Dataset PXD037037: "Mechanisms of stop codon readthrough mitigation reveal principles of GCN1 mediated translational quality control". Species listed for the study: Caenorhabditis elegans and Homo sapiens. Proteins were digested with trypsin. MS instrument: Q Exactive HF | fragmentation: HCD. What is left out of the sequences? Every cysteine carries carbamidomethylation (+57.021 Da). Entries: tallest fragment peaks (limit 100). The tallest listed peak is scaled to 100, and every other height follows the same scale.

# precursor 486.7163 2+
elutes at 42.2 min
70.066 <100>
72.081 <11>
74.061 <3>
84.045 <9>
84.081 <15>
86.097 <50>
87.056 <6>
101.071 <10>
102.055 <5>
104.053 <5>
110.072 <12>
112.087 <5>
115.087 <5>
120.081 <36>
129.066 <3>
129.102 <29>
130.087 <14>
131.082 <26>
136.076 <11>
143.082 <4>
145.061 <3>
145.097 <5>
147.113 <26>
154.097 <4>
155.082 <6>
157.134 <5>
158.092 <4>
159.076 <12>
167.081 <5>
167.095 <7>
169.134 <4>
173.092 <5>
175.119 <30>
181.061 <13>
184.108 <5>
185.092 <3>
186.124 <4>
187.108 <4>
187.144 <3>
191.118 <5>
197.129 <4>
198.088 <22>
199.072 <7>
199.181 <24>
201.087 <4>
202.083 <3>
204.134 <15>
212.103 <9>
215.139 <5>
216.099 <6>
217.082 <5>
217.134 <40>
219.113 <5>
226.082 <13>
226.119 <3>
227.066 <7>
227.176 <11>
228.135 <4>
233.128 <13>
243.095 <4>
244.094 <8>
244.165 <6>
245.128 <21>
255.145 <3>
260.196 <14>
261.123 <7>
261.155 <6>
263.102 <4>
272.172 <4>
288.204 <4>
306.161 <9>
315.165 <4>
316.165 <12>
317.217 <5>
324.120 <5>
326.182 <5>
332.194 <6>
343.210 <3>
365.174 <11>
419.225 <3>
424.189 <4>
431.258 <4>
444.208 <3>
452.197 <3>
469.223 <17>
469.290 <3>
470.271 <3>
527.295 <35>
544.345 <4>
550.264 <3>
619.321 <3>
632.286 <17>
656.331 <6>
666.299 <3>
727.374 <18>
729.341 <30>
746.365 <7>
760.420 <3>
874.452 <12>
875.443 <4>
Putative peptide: QDPYYMR
Probability: 0.98
PTMs: none
Elemental formula: C43H61N11O13S
Theoretical neutral mass: 971.4171 Da
Share of listed intensity explained: 29%
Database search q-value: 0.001
Residues whose order the peaks leave open: Q1-D2
Peak assignments:
175.119 y(1)+
306.161 y(2)+
469.223 y(3)+
632.286 y(4)+
729.341 y(5)+
365.174 y(5)++
244.094 b(2)+
158.092 y(1)-NH3+
452.197 y(3)-NH3+
226.082 b(2)-H2O+
227.066 b(2)-NH3+
324.120 b(3)-NH3+
101.071 a(1)+
216.099 a(2)+
424.189 int. PYY
70.066 imm. P
84.045 imm. Q-NH3
104.053 imm. M
112.087 imm. R-NH3
136.076 imm. Y